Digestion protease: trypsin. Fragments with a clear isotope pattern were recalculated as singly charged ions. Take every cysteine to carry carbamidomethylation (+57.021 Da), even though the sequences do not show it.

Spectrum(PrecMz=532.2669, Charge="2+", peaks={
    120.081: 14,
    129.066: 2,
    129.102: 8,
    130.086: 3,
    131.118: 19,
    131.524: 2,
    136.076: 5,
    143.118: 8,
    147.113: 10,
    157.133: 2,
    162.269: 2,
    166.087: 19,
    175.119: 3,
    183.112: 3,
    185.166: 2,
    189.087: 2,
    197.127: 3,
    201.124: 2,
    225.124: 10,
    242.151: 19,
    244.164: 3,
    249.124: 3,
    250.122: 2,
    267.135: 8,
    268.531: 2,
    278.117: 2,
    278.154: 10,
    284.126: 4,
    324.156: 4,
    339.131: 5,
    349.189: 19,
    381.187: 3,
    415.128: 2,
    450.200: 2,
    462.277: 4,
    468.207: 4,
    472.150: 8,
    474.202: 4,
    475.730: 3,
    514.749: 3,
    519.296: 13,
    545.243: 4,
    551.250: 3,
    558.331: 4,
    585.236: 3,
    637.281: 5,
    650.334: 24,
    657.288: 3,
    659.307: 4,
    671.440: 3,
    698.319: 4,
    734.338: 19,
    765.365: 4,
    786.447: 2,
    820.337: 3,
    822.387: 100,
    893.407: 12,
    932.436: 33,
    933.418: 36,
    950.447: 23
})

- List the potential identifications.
  IQGN[+0.9840]MGLAMK (very strong)

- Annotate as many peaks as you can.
  y1-H2O: 129.10
y1-NH3: 130.09
y1: 147.11
b2-NH3: 225.12
b2: 242.15
y2: 278.15
y3: 349.19
y4: 462.28
y9^2: 475.73
y5: 519.30
b5: 545.24
b6-NH3: 585.24
y6: 650.33
b7-NH3: 698.32
y7: 765.37
y8: 822.39
y9-NH3: 933.42
y9: 950.45

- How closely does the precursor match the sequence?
  The m/z calculates to 532.2674, so the error is -0.9 ppm.

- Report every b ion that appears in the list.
  b2 and b5.